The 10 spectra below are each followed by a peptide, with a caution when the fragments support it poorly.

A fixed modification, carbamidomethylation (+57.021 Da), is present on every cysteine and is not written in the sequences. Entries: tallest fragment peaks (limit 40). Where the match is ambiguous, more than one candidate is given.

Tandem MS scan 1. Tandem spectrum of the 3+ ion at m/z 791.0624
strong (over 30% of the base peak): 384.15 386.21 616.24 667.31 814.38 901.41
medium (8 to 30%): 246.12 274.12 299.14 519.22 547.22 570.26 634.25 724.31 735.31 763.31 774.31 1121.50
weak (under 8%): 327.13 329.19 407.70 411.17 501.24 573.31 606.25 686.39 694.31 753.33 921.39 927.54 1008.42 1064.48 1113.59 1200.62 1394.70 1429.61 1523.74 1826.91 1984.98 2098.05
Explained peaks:
573.31 → y5
686.39 → y6
927.54 → y8
1113.59 → y10
1200.62 → y11
1394.70 → y13
1523.74 → y14
1826.91 → y17
1984.98 → y19
2098.05 → y20
274.12 → b2
246.12 → a2
ID: SWLSAGFVEGHSADQIIGNLNR
Match probability: 90%
Formula: C104H159N31O33; Mass error: -2.6 ppm; Explained intensity: 12%; Cleavages seen: 10 of 21; Measured neutral mass: 2370.165 Da

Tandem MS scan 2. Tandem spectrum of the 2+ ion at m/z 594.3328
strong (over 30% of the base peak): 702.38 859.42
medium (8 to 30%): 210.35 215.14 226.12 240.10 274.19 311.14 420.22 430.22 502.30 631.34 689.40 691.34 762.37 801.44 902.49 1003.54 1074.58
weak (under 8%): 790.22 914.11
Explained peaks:
274.19 → y2
502.30 → y4
631.34 → y5
702.38 → y6
801.44 → y7
902.49 → y8
1003.54 → y9
1074.58 → y10
ID: IATTVAEVEVR
Match probability: 99%
Formula: C51H90N14O18; Mass error: -4.0 ppm; Explained intensity: 39%; Cleavages seen: 8 of 10; Measured neutral mass: 1186.651 Da

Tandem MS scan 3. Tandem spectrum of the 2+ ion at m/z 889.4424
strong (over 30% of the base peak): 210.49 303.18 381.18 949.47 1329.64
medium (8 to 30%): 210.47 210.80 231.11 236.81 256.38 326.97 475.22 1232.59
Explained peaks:
303.18 → y2
475.22 → y4
949.47 → y8
1232.59 → y11
1329.64 → y12
231.11 → b2-H2O
381.18 → internal PPAD
ID: FTVTPPADVFIDGDQR
Match probability: 90%
Formula: C80H120N20O26; Mass error: +1.1 ppm; Explained intensity: 70%; Cleavages seen: 5 of 15; Measured neutral mass: 1776.870 Da

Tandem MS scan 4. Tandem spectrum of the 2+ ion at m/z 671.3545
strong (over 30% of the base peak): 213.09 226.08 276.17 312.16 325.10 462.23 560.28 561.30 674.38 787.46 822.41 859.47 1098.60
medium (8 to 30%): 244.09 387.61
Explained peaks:
276.17 → y2
462.23 → y4
561.30 → y5
674.38 → y6
787.46 → y7
1098.60 → y10
244.09 → b2
226.08 → b2-H2O
213.09 → internal DP
312.16 → internal PDV
ID: QDPDVLLVGETR
Match probability: 90%
Could also be: QDPDVILVGETR (prob. 10%)
The I/L forms fit the peaks equally well.
Formula: C57H96N16O21; Mass error: +0.6 ppm; Explained intensity: 74%; Cleavages seen: 6 of 11; Measured neutral mass: 1340.694 Da

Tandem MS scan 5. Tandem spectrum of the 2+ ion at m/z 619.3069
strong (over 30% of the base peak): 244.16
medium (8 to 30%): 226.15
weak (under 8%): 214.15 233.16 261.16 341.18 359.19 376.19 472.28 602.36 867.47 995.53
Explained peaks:
261.16 → b2
376.19 → b6²⁺
233.16 → a2
ID: FLESHHPQSR
Match probability: 60%
Measured neutral mass: 1236.599 Da

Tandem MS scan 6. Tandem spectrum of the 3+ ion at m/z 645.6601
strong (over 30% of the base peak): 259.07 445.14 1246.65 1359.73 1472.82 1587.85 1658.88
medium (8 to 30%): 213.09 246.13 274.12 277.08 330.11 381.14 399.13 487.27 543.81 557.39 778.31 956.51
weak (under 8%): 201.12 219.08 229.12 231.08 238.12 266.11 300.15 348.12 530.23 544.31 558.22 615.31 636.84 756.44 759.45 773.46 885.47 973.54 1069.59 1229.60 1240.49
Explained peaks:
557.39 → y4
773.46 → y6
973.54 → y8
487.27 → y8²⁺
543.81 → y9²⁺
1246.65 → y10
1359.73 → y11
1472.82 → y12
1587.85 → y13
1658.88 → y14
277.08 → b2
348.12 → b3
756.44 → y6-NH3
885.47 → y7-NH3
956.51 → y8-NH3
1069.59 → y9-NH3
615.31 → y10-NH3²⁺
213.09 → b2-CH4SO
259.07 → b2-H2O
330.11 → b3-H2O
445.14 → b4-H2O
558.22 → b5-H2O
201.12 → internal DI-CO
219.08 → internal M(+15.99)A
229.12 → internal DI
246.13 → internal LC-CO
274.12 → internal LC
300.15 → internal ADI
ID: EM(+15.99)ADILCIAETDIIRR
Match probability: 99%
Formula: C80H139N23O28S2; Mass error: -0.9 ppm; Explained intensity: 90%; Cleavages seen: 9 of 15; Measured neutral mass: 1933.958 Da

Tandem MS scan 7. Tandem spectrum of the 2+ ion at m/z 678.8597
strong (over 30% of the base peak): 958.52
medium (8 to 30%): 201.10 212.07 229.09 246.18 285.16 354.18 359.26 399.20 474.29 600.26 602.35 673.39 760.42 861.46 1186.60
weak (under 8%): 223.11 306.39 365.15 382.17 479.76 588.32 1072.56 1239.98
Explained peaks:
246.18 → y2
359.26 → y3
474.29 → y4
602.35 → y5
673.39 → y6
760.42 → y7
861.46 → y8
958.52 → y9
479.76 → y9²⁺
1072.56 → y10
1186.60 → y11
285.16 → b3
399.20 → b4
382.17 → b4-NH3
201.10 → internal NN-CO
229.09 → internal NN
600.26 → internal PTSAQD
ID: AVNNPTSAQDLVK
Match probability: 99%
Formula: C57H97N17O21; Mass error: +0.3 ppm; Explained intensity: 84%; Cleavages seen: 10 of 12; Measured neutral mass: 1355.705 Da

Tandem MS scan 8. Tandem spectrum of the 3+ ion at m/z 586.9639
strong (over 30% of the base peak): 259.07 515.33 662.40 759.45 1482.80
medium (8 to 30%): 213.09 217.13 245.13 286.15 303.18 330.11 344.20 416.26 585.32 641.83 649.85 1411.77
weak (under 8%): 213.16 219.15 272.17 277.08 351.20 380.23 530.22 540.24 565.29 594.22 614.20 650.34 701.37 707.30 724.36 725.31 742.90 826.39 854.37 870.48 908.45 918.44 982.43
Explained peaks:
303.18 → y2
416.26 → y3
259.07 → b2
330.11 → b3
286.15 → y2-NH3
649.85 → y10-H2O²⁺
650.34 → y10-NH3²⁺
1411.77 → y11-H2O
1482.80 → y12-H2O
ID: (-17.03)-QM(+15.99)ALLAWMDRQLQR
Match probability: 90%
Formula: C76H123N23O21S2; Mass error: -0.4 ppm; Explained intensity: 33%; Cleavages seen: 4 of 13; Measured neutral mass: 1757.870 Da

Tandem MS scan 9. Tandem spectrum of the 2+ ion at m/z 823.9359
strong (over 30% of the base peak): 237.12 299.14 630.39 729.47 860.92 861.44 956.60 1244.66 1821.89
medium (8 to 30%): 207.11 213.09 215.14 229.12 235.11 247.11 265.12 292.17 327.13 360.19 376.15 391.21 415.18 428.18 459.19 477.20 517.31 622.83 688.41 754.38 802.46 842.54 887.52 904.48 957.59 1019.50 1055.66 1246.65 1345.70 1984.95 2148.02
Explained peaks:
630.39 → y5
802.46 → y7
415.18 → b4
ID: ADVEVM(+15.99)AIATEILQK
Match probability: 60%
Measured neutral mass: 1645.857 Da

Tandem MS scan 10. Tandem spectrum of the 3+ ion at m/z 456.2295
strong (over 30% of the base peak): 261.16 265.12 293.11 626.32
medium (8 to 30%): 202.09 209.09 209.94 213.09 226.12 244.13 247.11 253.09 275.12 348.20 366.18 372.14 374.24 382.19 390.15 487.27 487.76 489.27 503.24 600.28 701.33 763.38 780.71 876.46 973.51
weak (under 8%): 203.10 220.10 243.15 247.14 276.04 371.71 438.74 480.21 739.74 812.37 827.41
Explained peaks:
261.16 → y2
374.24 → y3
489.27 → y4
626.32 → y5
763.38 → y6
382.19 → y6²⁺
876.46 → y7
438.74 → y7²⁺
973.51 → y8
487.27 → y8²⁺
293.11 → b2
243.15 → y2-H2O
244.13 → y2-NH3
265.12 → a2
253.09 → internal HD
275.12 → internal HH
348.20 → internal PLH
366.18 → internal HDI
390.15 → internal HHD
503.24 → internal LHHD
ID: YETPLHHDINK
Match probability: 99%
Formula: C61H91N17O19; Mass error: -0.8 ppm; Explained intensity: 65%; Cleavages seen: 8 of 10; Measured neutral mass: 1365.667 Da

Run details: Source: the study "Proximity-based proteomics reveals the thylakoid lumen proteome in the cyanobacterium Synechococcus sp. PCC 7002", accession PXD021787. Organisms in this study: Synechococcus sp. and Picosynechococcus sp. PCC 7002. APEX2 proximity labelling was used to map the thylakoid lumen proteome of the cyanobacterium Synechococcus sp. PCC 7002. Biotinylated proteins from cells expressing lumen-targeted PsbU-APEX2 were compared with those from cells expressing cytoplasmic GFP-APEX2 (two independent samples each) by label-free proteomics. Enzyme: trypsin. Mass spectrometer used: Q Exactive HF-X. Fragments with a clear isotope pattern were recalculated as singly charged ions.